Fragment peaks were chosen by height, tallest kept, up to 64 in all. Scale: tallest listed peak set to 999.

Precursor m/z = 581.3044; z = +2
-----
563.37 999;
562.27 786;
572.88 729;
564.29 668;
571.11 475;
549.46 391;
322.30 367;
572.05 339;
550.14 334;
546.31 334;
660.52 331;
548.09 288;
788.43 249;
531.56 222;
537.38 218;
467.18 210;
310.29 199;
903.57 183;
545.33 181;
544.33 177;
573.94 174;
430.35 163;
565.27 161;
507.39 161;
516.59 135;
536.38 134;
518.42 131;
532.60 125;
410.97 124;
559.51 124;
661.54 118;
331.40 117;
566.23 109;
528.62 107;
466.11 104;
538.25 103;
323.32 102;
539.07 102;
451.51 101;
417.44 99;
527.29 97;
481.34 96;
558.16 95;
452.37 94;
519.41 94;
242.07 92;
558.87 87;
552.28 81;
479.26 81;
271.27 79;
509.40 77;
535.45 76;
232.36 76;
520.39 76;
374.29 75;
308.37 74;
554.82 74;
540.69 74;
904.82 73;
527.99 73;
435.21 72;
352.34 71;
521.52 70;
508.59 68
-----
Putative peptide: [Carbamidomethyl]-SNDKETVVGR - likely, 65%
Neutral mass: 1160.594 Da
Marked peaks:
232.36  y2
331.40  y3
430.35  y4
531.56  y5
660.52  y6
788.43  y7
903.57  y8
509.40  y9++
374.29  b3
242.07  b2-NH3
661.54  y6 13C

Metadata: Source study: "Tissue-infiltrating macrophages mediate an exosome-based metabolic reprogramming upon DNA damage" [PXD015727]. The origin of the sample is Mus musculus. Recorded for this sample: run type: fraction series; material: bone marrow-derived macrophage conditioned medium; medium: serum-free medium; time: 24 hours culture; extract: SDS-PAGE gel slices, in-gel trypsin digest. Digest: trypsin. The data come from LTQ Orbitrap. Fragment m/z values are accurate only to about 0.5.